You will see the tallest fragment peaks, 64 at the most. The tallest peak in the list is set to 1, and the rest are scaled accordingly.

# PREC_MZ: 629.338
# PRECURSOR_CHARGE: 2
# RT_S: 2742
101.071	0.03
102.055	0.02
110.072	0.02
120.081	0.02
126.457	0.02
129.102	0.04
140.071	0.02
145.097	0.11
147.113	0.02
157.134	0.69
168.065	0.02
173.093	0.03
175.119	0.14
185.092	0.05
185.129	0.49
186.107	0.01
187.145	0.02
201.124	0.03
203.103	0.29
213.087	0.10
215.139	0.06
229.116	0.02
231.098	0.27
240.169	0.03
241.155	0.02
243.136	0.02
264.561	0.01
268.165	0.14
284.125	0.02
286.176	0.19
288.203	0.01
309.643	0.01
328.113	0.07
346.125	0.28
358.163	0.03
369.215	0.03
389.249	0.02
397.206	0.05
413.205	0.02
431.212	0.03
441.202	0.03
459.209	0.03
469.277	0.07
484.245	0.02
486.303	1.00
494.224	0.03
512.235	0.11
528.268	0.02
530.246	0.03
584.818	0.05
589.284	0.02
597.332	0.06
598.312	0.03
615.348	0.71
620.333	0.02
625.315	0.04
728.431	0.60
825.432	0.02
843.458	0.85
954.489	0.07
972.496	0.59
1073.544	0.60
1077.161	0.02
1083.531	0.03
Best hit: ALTEDIEPTLR
Confidence: confident, 99%
PTMs: none
Monoisotopic mass: 1256.6612 Da
Bonds covered: 9 of 10
Protein match: GDP/GTP exchange factor Sec2 N-terminal domain-containing protein (SMACR_06807, A0A8S8ZLI4)
Taxon: Sordaria macrospora
Precursor neutral mass: 1256.661 Da
Order not shown by the fragments: A1-L2
Labelled peaks: immonium E 102.055 | a2 157.134 | y1 175.119 | b2 185.129 | internal LT-CO 187.145 | internal DI-CO 201.124 | internal TE-CO 203.103 | internal TE-H2O 213.087 | internal LT 215.139 | internal DI 229.116 | internal TE 231.098 | internal IE 243.136 | b3-H2O 268.165 | b3 286.176 | y2 288.203 | internal TED-H2O 328.113 | internal TED 346.125 | internal EDI 358.163 | y3 389.249 | b4-H2O 397.206 | internal LTED 459.209 | y4-NH3 469.277 | y4 486.303 | b5-H2O 512.235 | y9-H2O(2+) 528.268 | b5 530.246 | y10-H2O(2+) 584.818 | y5-H2O 597.332 | y5 615.348 | p-H2O(2+) 620.333 | b6-H2O 625.315 | y6 728.431 | y7 843.458 | y8-H2O 954.489 | y8 972.496 | y9 1073.544

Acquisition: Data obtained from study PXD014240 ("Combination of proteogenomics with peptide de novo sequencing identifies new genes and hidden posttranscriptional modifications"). The biological material was derived from Sordaria macrospora. The sample: strain: R19027 (wild type); genotype: wild type; genome: PRJNA391581; material: mycelium; time: 7 days; medium: BMM liquid medium; method: trypsin digestion, pH 8. Proteins were digested with trypsin.